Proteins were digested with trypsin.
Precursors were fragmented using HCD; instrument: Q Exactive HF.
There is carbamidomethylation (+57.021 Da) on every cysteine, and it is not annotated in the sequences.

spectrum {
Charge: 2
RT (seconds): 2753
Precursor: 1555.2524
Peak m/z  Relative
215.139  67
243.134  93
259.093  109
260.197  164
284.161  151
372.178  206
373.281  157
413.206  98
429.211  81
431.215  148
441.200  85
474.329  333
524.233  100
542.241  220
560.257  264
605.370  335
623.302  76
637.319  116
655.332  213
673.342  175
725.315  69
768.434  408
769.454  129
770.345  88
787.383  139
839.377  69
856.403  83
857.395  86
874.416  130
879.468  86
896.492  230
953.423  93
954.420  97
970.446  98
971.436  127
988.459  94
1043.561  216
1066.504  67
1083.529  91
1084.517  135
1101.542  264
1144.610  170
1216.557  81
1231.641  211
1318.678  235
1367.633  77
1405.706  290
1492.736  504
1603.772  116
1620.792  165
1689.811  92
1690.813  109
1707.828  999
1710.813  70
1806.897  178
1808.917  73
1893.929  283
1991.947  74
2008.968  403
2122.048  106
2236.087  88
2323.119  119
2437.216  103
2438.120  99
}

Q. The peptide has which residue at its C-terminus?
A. It is lysine (K).

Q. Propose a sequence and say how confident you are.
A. TSIEELNSNIDSVSQSSSSTFQYMTLLK
Assignment confidence: secure
Alternatives: -

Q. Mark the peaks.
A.
int(TL): 215.139
int(IE): 243.134
int(EE): 259.093
y(2): 260.197
b(3)-H2O: 284.161
int(IEE): 372.178
y(3): 373.281
b(4)-H2O: 413.206
int(LNSN): 429.211
b(4): 431.215
y(4): 474.329
b(5)-H2O: 542.241
b(5): 560.257
y(5): 605.370
b(6)-H2O: 655.332
b(6): 673.342
y(6): 768.434
b(7): 787.383
b(8)-H2O: 856.403
b(8)-NH3: 857.395
b(8): 874.416
y(7)-NH3: 879.468
y(7): 896.492
b(9)-H2O: 970.446
b(9)-NH3: 971.436
b(9): 988.459
y(8): 1043.561
b(10)-H2O: 1083.529
b(10)-NH3: 1084.517
b(10): 1101.542
y(9): 1144.610
y(10): 1231.641
y(11): 1318.678
y(12): 1405.706
y(13): 1492.736
y(14)-NH3: 1603.772
y(14): 1620.792
y(15)-H2O: 1689.811
y(15)-NH3: 1690.813
y(15): 1707.828
y(16): 1806.897
y(17): 1893.929
y(18)-NH3: 1991.947
y(18): 2008.968
y(19): 2122.048
y(20): 2236.087
y(21): 2323.119

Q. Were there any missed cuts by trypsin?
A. None were missed.

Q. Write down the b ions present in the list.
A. b4, b5, b6, b7, b8, b9 and b10.